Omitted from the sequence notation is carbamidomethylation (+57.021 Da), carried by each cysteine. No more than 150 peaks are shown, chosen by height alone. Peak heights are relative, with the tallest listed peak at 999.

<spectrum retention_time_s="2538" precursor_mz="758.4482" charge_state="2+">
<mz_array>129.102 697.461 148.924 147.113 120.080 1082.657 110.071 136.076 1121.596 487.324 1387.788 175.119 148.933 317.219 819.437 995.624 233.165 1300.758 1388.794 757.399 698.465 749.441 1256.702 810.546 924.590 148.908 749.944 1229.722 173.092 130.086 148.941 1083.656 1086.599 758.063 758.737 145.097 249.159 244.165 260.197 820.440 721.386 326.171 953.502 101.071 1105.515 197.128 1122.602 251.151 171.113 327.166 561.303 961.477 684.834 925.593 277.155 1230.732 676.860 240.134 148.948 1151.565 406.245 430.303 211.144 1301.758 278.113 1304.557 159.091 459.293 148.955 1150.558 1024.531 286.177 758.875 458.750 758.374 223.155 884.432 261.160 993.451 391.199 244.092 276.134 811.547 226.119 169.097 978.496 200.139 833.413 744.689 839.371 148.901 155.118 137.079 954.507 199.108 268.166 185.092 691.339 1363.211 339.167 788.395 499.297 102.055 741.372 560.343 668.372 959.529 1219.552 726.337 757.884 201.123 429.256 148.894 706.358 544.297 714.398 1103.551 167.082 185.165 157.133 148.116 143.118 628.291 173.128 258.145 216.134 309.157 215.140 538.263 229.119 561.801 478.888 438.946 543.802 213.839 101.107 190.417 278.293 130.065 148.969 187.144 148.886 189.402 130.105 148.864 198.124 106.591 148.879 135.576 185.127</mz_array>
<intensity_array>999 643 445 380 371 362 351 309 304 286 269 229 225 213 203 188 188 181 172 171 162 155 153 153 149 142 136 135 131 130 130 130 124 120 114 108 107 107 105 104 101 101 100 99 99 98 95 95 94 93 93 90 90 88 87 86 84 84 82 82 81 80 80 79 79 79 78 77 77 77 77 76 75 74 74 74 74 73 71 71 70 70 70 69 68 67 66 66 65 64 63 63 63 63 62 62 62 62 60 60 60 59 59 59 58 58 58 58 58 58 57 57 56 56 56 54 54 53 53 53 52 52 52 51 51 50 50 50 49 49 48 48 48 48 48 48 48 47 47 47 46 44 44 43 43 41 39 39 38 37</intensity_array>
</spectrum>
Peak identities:
| m/z | ion |
|---|---|
| 147.113 | y1 +K |
| 260.197 | y2 +I |
| 317.219 | y3 +G |
| 430.303 | y4 +L |
| 487.324 | y5 +G |
| 697.461 | y7 +PI |
| 810.546 | y8 +L |
| 924.590 | y9 +N |
| 995.624 | y10 +A |
| 1082.657 | y11 +S |
| 1229.722 | y12 +F |
| 1300.758 | y13 +A |
| 1387.788 | y14 +S |
| 216.134 | b2 +KS |
| 706.358 | b7 |
| 819.437 | b8 +L |
| 458.750 | b9 2+ +P |
| 1086.599 | b11 +IG |
| 543.802 | b11 2+ |
| 1256.702 | b13 +LG |
| 129.102 | y1-H2O |
| 130.086 | y1-NH3 |
| 198.124 | b2-H2O |
| 199.108 | b2-NH3 |
| 101.107 | a1 |
| 749.441 | p-H2O 2+ |
| 268.166 | internal-PIG |
| 120.080 | immonium F |
| 130.105 | y1-H2O 13C |
| 148.116 | y1 13C |
| 698.465 | y7 13C |
| 749.944 | p-H2O 2+ 13C |
| 811.547 | y8 13C |
| 820.440 | b8 13C |
| 925.593 | y9 13C |
| 1083.656 | y11 13C |
| 1230.732 | y12 13C |
| 1301.758 | y13 13C |
| 1388.794 | y14 13C |
ID: KSAFSANLPIGLGIK - near certain, 99%
Elemental formula: C70H118N18O19 | Calculated mass: 1514.8821 Da | Error: -0.1 ppm | Intensity explained: 42% | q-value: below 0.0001

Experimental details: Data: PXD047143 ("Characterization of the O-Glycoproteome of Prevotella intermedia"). The origin of the sample is Prevotella intermedia ATCC 25611 = DSM 20706. Sample conditions: strain: ATCC 25611. Cleaved with trypsin. Spectrometer: Orbitrap Fusion Lumos.